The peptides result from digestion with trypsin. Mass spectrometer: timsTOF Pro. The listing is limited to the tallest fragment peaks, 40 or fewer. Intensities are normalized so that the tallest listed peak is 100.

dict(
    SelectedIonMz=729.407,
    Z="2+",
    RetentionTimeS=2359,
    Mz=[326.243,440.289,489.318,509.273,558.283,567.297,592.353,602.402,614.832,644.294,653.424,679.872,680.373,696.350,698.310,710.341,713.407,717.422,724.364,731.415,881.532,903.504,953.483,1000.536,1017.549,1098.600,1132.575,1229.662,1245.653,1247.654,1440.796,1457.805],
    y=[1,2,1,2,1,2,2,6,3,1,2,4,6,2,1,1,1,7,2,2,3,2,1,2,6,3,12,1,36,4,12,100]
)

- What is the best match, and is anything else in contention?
  VILDNWDLSVKR (prob. 0.99)

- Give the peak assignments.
  326.243  b3
489.318  y4
509.273  y8²⁺
558.283  y9-NH3²⁺
602.402  y5
679.872  y11²⁺
680.373  y11²⁺+i
717.422  y6
724.364  b6-NH3
903.504  y7
1000.536  y8-NH3
1017.549  y8
1132.575  y9
1245.653  y10
1457.805  precursor

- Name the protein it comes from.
  Chemotaxis protein MotB (SAMN05444388_11065, A0A1M5SNU0), residues 197 to 208.

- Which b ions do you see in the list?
  b3.

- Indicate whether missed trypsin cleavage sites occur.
  1, after K11.